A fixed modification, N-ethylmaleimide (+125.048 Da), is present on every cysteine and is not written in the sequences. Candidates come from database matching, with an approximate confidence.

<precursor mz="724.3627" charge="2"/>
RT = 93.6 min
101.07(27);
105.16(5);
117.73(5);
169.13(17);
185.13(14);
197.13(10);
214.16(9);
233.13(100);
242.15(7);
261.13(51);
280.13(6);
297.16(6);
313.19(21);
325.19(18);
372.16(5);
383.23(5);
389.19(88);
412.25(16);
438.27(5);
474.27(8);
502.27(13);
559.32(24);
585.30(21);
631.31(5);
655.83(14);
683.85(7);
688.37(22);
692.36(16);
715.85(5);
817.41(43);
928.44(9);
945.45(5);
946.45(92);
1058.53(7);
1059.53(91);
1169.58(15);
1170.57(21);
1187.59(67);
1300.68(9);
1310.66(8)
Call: M(+15.99)LQIEEEFVQR(+10.01)
ID confidence: confident, 99%
PTMs: oxidation on M1 and a heavy SILAC label on R11
Chemical formula: C56[13C]6H100N12[15N]4O21S
Monoisotopic mass: 1446.7052 Da
Explained intensity: 91%
Cleavages seen: 10 of 10
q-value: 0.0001
Protein: T-complex protein 1 subunit gamma (CCT3, P48605)
Protein positions: 269-279
Species: Drosophila melanogaster
Observed mass: 1446.711 Da
Fragment matches:
  185.13 y1
  313.19 y2
  412.25 y3
  559.32 y4
  688.37 y5
  817.41 y6
  946.45 y7
  1059.53 y8
  1187.59 y9
  1300.68 y10
  261.13 b2
  389.19 b3
  502.27 b4
  631.31 b5
  928.44 y7-H2O
  1169.58 y9-H2O
  1170.57 y9-NH3
  585.30 y9-H2O++
  197.13 b2-CH4SO
  325.19 b3-CH4SO
  372.16 b3-NH3
  438.27 b4-CH4SO
  233.13 a2
  474.27 a4
  692.36 precursor-CH4SO++
  715.85 precursor-NH3++
  214.16 LQ-CO internal
  242.15 LQ internal
  101.07 Q immonium

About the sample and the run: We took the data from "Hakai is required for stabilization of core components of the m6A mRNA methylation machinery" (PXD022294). The sample originates from Drosophila melanogaster. Sample details: strain: S2R+; material: cells; silac mix: Hakai knockdown (heavy) vs lacZ control knockdown (light), forward. enzyme=trypsin. Acquisition details: instrument Q Exactive Plus, fragmentation HCD.